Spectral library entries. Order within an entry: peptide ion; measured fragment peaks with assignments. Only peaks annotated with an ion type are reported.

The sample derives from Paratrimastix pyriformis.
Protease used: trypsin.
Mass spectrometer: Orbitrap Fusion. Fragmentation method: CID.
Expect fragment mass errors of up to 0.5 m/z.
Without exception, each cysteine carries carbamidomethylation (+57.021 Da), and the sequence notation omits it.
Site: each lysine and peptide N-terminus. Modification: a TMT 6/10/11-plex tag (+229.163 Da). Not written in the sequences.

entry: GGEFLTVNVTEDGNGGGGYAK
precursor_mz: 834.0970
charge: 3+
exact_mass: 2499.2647
mass/charge,Relative intensity,assignment
376.32,67,y1
377.30,12,y1 iso1
447.30,100,y2
448.32,17,y2 iso1
473.19,7,b3
524.54,8,b8(2+)
610.43,32,y3
620.21,11,b4
624.51,19,b10(2+)
667.35,31,y4
668.38,10,y4 iso1
678.06,18,y12(2+)
680.08,20,b11-H2O(2+)
724.32,32,y5
725.42,12,y5 iso1
733.38,41,b5
734.41,15,b5 iso1
781.62,35,y6
784.40,11,y14(2+)
816.41,16,b6-H2O
817.30,8,b6-H2O iso1
860.69,54,b15(2+)
889.18,15,b16(2+)
917.81,19,b17(2+)
933.44,60,b7
934.53,33,b7 iso1
946.34,29,b18(2+)
1005.73,8,y18-H2O(2+)
1009.60,15,y9
1010.60,10,y9 iso1
1019.56,20,a8
1027.81,51,b19(2+)
1047.53,18,b8
1048.50,11,b8 iso1
1063.29,49,b20(2+)
1124.58,14,y10
1125.59,8,y10 iso1
1146.67,51,b9
1147.61,34,b9 iso1
1247.72,11,b10
1248.73,9,b10 iso1
1354.70,7,y12
1376.78,14,b11
1377.74,12,b11 iso1
//
Reliability: 99%

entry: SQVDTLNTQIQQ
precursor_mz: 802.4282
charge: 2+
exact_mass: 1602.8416
mass/charge,Relative intensity,assignment
257.24,33,y2-H2O
516.21,37,y4
544.41,38,b3
731.16,65,y6
743.25,36,b5-NH3
760.57,36,b5
793.72,100,precursor-H2O(2+)
873.54,85,b6
987.61,29,b7
1088.55,54,b8
1216.65,63,b9
1329.83,90,b10
//
Reliability: 99%

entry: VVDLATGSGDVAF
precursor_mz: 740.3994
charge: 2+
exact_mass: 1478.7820
mass/charge,Relative intensity,assignment
237.12,11,y2
329.24,8,b1
428.26,14,b2
543.32,10,b3
652.24,27,y7
656.39,31,b4
657.19,9,b4 iso1
727.37,100,b5
731.30,58,precursor-H2O(2+)
753.27,19,y8
824.39,20,y9
828.48,67,b6
829.53,5,b6 iso1
885.47,20,b7
886.51,6,b7 iso1
972.57,18,b8
1144.69,38,b10
1243.75,31,b11
//
Reliability: 99%